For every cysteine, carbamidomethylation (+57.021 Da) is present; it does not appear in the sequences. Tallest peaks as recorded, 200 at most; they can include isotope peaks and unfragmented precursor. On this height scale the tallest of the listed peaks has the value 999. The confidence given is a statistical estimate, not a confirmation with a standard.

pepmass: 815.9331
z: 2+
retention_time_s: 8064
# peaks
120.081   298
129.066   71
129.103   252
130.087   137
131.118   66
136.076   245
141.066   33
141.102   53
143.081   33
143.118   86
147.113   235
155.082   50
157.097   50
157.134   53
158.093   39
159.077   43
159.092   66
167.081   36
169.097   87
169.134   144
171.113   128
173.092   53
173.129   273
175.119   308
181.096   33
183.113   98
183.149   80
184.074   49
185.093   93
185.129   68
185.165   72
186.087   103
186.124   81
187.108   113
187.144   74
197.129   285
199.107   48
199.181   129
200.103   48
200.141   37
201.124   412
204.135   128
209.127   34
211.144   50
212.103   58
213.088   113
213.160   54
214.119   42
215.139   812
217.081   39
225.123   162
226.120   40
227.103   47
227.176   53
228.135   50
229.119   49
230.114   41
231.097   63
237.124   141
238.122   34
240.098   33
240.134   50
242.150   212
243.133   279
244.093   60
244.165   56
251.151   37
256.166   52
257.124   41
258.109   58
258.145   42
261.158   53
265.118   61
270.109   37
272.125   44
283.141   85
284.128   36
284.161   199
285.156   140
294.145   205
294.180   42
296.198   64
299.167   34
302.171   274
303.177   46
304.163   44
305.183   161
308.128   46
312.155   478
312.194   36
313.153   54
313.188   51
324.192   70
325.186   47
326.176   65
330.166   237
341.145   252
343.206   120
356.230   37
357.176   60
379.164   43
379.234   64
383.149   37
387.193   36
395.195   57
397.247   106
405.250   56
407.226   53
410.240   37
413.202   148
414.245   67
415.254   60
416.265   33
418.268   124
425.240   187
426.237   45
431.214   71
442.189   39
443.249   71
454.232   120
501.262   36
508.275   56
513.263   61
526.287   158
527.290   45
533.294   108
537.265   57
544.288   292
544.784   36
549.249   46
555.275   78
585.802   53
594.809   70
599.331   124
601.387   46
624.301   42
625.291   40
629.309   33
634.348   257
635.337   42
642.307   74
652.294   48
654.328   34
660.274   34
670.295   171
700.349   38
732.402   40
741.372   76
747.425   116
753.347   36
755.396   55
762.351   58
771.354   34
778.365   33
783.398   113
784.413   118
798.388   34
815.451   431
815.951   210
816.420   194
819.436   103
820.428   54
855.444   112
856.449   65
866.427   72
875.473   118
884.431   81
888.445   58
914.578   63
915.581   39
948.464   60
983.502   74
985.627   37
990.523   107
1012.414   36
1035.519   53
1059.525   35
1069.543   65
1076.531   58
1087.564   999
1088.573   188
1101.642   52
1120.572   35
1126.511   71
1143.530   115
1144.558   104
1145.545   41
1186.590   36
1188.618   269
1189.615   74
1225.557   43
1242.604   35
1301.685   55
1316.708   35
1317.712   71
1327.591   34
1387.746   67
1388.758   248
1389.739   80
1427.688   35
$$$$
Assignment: EISLTPDQITDLTGK
Match confidence: confident, 99%
PTMs: none | Molecular formula: C70H119N17O27 | Calculated mass: 1629.8461 Da | Error: +3.4 ppm | Intensity explained: 47% | Bond coverage: 13 of 14 | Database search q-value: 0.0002 | Taxon: Caenorhabditis elegans
Peaks accounted for:
y1-H2O: 129.103
y1-NH3: 130.087
internal TG-H2O: 141.066
y1: 147.113
internal TG: 159.077
internal TP-CO: 171.113
internal IS-CO: 173.129
internal TP-H2O: 181.096
internal IS-H2O: 183.113
internal PD-CO: 185.093
y2-H2O: 186.124
y2-NH3: 187.108
internal TP: 199.107
internal IS: 201.124
y2: 204.135
internal PD: 213.088
a2: 215.139
internal TD: 217.081
b2-H2O: 225.123
internal DL: 229.119
internal QI: 242.150
b2: 243.133
internal DQ: 244.093
internal LTP-H2O: 294.180
a3: 302.171
a3 iso1: 303.177
y3: 305.183
b3-H2O: 312.155
internal LTP: 312.194
b3: 330.166
internal PDQ: 341.145
internal DQI: 357.176
a4: 415.254
y4: 418.268
b4-H2O: 425.240
internal TDLT: 431.214
b4: 443.249
internal PDQI: 454.232
b5-H2O: 526.287
b5-H2O iso1: 527.290
y5: 533.294
b5: 544.288
internal PDQIT: 555.275
y11-H2O++: 585.802
y11++: 594.809
y6: 634.348
y7: 747.425
b8-H2O: 866.427
y8: 875.473
b8: 884.431
y9: 990.523
y10-H2O: 1069.543
y10: 1087.564
y10 iso1: 1088.573
y11: 1188.618
y11 iso1: 1189.615
y12: 1301.685

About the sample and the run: Species listed for the study: Caenorhabditis elegans and Homo sapiens. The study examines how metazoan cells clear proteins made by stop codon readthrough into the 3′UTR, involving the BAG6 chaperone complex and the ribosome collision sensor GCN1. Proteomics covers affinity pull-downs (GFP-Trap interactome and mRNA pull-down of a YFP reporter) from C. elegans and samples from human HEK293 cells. Proteolysis was carried out with trypsin. Note that the data were acquired on Q Exactive HF with HCD fragmentation.